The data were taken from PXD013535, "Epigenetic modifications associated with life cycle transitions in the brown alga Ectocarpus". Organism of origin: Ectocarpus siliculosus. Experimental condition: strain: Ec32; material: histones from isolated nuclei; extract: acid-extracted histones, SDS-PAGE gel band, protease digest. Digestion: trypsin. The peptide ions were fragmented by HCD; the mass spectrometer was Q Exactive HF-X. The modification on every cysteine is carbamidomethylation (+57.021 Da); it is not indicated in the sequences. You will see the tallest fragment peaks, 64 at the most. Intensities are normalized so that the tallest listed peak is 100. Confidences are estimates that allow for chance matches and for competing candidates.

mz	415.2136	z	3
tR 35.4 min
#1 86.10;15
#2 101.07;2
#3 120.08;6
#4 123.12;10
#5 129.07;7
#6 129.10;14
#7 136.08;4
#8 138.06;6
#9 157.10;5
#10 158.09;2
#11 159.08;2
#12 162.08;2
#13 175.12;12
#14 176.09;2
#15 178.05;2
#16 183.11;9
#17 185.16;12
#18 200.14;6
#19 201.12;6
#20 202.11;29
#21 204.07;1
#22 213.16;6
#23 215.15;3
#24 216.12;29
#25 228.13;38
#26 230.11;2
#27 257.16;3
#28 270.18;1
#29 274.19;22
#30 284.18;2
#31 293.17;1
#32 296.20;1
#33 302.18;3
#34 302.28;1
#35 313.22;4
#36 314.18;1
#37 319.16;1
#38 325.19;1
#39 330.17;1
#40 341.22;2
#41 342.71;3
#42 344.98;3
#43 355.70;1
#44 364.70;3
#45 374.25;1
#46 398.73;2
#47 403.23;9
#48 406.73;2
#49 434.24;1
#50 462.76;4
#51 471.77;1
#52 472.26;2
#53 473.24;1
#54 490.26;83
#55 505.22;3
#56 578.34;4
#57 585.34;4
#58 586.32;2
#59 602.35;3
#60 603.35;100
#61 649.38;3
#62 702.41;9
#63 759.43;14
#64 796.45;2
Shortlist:
- AM[+15.9949]SAAFAGFAKR - 90%
Modified residues: oxidation on M2
Formula: C55H86N16O15S
Intensity explained: 7%
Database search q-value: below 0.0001
Source protein: Uncharacterized protein (Esi_0035_0076, D7FYU4)
Protein positions: 2-13
Taxon: Ectocarpus siliculosus
Peaks accounted for: immonium F = 120.08, y1-NH3 = 158.09, y1 = 175.12, y6++ = 325.19, y3 = 374.25, y7++ = 398.73, y8++ = 434.24, y5 = 578.34, y6 = 649.38, y7 = 796.45
Probable second peptide in the scan: AGVLSEVR (2+), giving b2 = 129.07, b3 = 228.13, y2 = 274.19, b4 = 341.22, y3 = 403.23, y4 = 490.26, y5 = 603.35, y6 = 702.41, y7 = 759.43